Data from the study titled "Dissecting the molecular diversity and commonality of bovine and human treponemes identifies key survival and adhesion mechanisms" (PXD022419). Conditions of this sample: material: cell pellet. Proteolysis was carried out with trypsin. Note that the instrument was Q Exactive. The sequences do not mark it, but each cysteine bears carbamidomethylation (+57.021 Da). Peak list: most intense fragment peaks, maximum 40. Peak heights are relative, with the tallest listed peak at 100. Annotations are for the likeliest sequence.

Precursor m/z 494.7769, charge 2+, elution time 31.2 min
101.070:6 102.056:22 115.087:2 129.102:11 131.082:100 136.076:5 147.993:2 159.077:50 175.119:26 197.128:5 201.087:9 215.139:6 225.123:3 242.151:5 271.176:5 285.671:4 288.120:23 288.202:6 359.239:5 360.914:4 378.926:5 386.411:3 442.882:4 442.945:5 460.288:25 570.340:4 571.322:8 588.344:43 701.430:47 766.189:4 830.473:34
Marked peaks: {"y(1)": 175.12, "y(2)": 288.20, "y(3)": 359.24, "y(4)": 460.29, "y(5)": 588.34, "y(6)": 701.43, "y(7)": 830.47, "b(2)": 159.08, "b(3)": 288.12, "y(2)-NH3": 271.18, "y(5)-H2O": 570.34, "y(5)-NH3": 571.32, "y(5)-H2O(2+)": 285.67, "a(2)": 131.08, "int. AE": 201.09, "int. LQ": 242.15, "imm. Q": 101.07, "imm. E": 102.06}
Best candidate: SAELQTAIR
Conf.: very strong
Modified residues: none
Formula: C41H73N13O15
Theoretical neutral mass: 987.5349 Da
Mass error: +4.4 ppm
Observed mass: 987.539 Da